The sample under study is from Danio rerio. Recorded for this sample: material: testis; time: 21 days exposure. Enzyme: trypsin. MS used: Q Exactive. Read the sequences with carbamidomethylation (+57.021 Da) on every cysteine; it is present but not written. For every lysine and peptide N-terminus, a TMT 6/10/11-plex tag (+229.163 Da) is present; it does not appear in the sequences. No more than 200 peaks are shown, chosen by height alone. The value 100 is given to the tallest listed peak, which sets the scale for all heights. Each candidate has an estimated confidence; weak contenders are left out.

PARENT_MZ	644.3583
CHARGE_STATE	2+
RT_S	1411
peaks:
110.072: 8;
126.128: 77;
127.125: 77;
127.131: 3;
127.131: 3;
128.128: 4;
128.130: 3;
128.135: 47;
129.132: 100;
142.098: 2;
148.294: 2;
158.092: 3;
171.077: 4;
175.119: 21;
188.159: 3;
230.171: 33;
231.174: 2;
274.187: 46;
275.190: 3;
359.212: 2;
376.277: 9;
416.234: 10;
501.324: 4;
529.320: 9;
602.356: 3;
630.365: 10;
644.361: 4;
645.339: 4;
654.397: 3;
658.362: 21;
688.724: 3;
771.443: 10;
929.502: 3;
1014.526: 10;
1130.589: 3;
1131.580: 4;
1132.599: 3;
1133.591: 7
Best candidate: EGLEIQDVR, secure, 99%
Formula: C52[13C]4H95N14[15N]O19
Calculated mass: 1286.7033 Da
Mass error: -1.0 ppm
Cleavages seen: 7 of 8
Protein: Nucleolin (ncl, F1R6L6)
Protein positions: 314-322
Taxon: Danio rerio
Observed mass: 1286.702 Da
Interpreted peaks: reporter ion at 126.128, reporter ion at 127.125, reporter ion at 127.131, reporter ion at 127.131, reporter ion at 128.128, reporter ion at 128.130, reporter ion at 128.135, reporter ion at 129.132, y1-NH3 at 158.092, y1 at 175.119, cleaved tag at 230.171, cleaved tag iso1 at 231.174, y2 at 274.187, y2 iso1 at 275.190, b1 at 359.212, b2 at 416.234, a3 at 501.324, b3 at 529.320, y5 at 630.365, precursor++ at 644.361, b4 at 658.362, b5 at 771.443, y8 at 929.502, b7 at 1014.526